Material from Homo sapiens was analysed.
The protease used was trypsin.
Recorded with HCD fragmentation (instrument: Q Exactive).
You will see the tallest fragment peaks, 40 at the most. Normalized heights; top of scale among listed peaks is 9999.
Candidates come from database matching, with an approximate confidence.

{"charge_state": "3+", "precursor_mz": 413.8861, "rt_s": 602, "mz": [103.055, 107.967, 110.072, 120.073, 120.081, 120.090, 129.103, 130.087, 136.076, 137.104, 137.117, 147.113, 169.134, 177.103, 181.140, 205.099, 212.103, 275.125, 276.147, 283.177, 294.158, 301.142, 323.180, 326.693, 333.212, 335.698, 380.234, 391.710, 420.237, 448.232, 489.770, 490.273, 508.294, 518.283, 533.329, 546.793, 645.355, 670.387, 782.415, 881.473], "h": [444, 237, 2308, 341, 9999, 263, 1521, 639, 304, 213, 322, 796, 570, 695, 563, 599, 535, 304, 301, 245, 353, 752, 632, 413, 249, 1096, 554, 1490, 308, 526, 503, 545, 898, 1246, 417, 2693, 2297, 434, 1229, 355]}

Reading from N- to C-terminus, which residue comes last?
Arginine [R].

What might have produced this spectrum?
#1 FGGPVHHQAQR[Label:13C(6)], probability 99%

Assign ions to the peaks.
imm(F)	120.08
y10^2	546.79
imm(H)	110.07
y5	645.36
y6^2	391.71
y9^2	518.28
y6	782.42
y4	508.29
a2	177.10
y5^2	323.18
b2	205.10
y1	181.14
y3	380.23
y8^2 13C	490.27
int(GGP)	212.10
y8^2	489.77
int(HH)	275.13